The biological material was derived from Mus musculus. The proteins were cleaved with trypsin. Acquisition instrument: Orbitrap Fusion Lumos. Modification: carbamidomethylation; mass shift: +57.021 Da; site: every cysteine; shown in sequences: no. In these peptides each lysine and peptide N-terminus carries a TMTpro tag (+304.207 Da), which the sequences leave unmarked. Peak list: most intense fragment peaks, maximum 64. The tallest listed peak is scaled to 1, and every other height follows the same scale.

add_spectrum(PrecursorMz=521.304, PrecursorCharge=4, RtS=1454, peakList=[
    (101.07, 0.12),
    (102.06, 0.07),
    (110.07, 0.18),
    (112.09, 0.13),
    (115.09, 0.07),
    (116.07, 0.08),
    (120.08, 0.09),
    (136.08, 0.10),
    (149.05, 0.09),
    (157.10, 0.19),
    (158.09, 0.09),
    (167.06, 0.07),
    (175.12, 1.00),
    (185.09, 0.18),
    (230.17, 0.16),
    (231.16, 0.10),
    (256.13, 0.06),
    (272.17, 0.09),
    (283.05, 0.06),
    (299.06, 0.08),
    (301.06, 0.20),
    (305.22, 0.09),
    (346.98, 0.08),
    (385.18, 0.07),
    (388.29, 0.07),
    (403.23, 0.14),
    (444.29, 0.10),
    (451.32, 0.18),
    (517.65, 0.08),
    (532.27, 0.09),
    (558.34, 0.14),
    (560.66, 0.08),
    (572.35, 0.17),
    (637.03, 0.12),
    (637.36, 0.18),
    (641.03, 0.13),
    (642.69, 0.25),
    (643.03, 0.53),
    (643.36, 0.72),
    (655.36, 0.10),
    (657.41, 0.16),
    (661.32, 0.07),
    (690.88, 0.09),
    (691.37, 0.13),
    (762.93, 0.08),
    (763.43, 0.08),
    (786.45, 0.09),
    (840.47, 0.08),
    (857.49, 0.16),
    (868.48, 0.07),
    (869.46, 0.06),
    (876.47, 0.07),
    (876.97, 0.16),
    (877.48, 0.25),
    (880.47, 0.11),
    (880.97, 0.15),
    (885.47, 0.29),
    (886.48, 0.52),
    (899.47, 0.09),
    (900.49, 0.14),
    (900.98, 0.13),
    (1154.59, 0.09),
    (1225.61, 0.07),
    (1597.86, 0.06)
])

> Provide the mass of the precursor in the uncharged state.
2081.187 Da; that is (m/z − 1.00728) times 4.

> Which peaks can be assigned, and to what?
y_1 at 175.12, y_3 at 403.23, y_4 at 532.27, y_5 at 661.32, y_8^2 at 655.36, y_9^2 at 690.88, b_1^2 at 231.16, b_8^3 at 517.65, b_9^3 at 560.66, y_1-NH3 at 158.09, b_2-NH3 at 572.35, Imm-Q at 101.07, Imm-E at 102.06, Imm-R-NH3 at 112.09, tag ion at 305.22, y_9^2 iso1 at 691.37

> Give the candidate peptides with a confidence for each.
RQIASEKEEIDR
Confidence: 99%

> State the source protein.
RalA-binding protein 1 (Ralbp1, Q62172), residues 505 to 516.

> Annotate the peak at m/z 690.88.
That's y_9^2 at m/z 690.88, in other words the last 9 residues (ASEKEEIDR), charge 2+.

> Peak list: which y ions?
y1, y3, y4, y5, y8 and y9.

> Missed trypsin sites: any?
Count: 2. Location: after R1 and K7.